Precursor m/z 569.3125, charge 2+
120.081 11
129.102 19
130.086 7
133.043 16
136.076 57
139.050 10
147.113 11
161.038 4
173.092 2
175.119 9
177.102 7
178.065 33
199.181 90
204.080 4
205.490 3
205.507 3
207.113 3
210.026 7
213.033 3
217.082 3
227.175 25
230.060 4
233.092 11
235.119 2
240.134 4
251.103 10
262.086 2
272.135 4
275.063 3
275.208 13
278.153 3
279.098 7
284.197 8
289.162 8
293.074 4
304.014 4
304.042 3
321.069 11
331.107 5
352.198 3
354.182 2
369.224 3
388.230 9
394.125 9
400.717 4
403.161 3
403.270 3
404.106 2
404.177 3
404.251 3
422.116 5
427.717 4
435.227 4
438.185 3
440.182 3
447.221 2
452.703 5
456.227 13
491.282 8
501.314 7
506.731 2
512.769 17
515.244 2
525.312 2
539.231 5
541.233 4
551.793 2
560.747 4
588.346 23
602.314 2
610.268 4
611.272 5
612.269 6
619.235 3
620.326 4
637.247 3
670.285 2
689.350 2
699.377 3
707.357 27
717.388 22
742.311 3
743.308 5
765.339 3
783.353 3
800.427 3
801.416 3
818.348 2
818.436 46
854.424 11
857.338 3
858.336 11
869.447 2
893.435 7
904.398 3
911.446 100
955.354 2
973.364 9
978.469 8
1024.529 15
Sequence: LLGFSESEKK, confident, 99%
PTMs: none
Elemental formula: C51H84N12O17
Calculated mass: 1136.6077 Da
Precursor error: +2.4 ppm
Intensity explained: 44%
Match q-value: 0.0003
Taxon: Homo sapiens
Measured neutral mass: 1136.610 Da
Residues whose order the peaks leave open: none
Interpreted peaks: {"911.446": "y8", "199.181": "a2", "707.357": "y6", "227.175": "b2", "129.102": "y1-H2O", "512.769": "y9^2", "1024.529": "y9", "456.227": "y8^2", "275.208": "y2", "147.113": "y1", "854.424": "y7", "120.081": "imm. F", "284.197": "b3", "491.282": "y4", "130.086": "y1-NH3", "893.435": "y8-H2O", "620.326": "y5", "427.717": "y7^2", "217.082": "SE internal", "404.251": "y3", "447.221": "y8-H2O^2", "689.350": "y6-H2O", "354.182": "y6^2", "602.314": "y5-H2O"}
Probable second peptide in the scan: C(cam)C(cam)TESLVNR (2+, m/z 569.75): y1 175.119, y2 289.162, b2 321.069, y3 388.230, b3 422.116, y4 501.314, y5 588.346, y6 717.388, y7 818.436, y8 978.469

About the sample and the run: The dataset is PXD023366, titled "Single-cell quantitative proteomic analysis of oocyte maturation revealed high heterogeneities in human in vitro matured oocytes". The sample material stems from Homo sapiens. Recorded for this sample: material: oocyte (single cell); time: germinal vesicle stage; treatment: none (immature). Digestion protease: trypsin. Spectra were recorded on Q Exactive HF using HCD fragmentation.